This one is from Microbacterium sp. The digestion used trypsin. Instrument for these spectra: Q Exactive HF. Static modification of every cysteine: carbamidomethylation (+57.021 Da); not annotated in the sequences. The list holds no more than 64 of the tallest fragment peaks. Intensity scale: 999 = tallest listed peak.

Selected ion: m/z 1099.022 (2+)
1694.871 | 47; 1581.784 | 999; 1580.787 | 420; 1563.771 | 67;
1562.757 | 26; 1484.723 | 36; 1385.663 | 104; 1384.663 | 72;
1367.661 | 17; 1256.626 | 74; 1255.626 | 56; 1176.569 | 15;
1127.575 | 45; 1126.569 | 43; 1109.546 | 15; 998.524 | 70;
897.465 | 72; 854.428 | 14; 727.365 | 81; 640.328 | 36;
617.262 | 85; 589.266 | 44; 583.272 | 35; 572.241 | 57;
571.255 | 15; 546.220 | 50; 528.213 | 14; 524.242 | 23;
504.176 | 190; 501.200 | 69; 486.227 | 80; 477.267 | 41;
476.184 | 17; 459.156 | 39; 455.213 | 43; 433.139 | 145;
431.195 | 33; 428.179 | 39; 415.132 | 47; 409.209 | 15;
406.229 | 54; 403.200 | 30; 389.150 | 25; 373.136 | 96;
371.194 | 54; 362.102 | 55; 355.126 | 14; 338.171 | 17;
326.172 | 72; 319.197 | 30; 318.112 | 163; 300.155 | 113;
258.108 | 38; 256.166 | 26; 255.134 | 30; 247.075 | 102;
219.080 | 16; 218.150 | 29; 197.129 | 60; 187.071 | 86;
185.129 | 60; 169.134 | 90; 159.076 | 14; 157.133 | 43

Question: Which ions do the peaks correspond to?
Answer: 218.150: y2; 319.197: y3; 406.229: y4; 477.267: y5; 640.328: y6; 727.365: y7; 897.465: y9; 998.524: y10; 1126.569: y11; 1255.626: y12; 1384.663: y13; 1580.787: y15; 187.071: b2; 318.112: b3; 433.139: b4; 504.176: b5; 617.262: b6; 1109.546: y11-NH3; 1562.757: y15-H2O; 1563.771: y15-NH3; 415.132: b4-H2O; 159.076: a2; 476.184: a5; 589.266: a6; 300.155: internal-DAL; 326.172: internal-PVE; 362.102: internal-DMD; 431.195: internal-MDAL; 455.213: internal-PVEE; 583.272: internal-PVEEQ; 1127.575: y11 iso1; 1256.626: y12 iso1; 1385.663: y13 iso1

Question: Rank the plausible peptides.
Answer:
* ADMDALPVEEQTGLSYASTAK - 99%

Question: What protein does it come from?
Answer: Amidohydrolase (PWF71_02075, A0AAJ5VC13, Microbacterium maritypicum), residues 65 to 85 (other genes whose proteins hold it: 1).

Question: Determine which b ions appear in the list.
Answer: b2, b3, b4, b5 and b6.

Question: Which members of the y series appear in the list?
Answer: y2, y3, y4, y5, y6, y7, y9, y10, y11, y12, y13 and y15.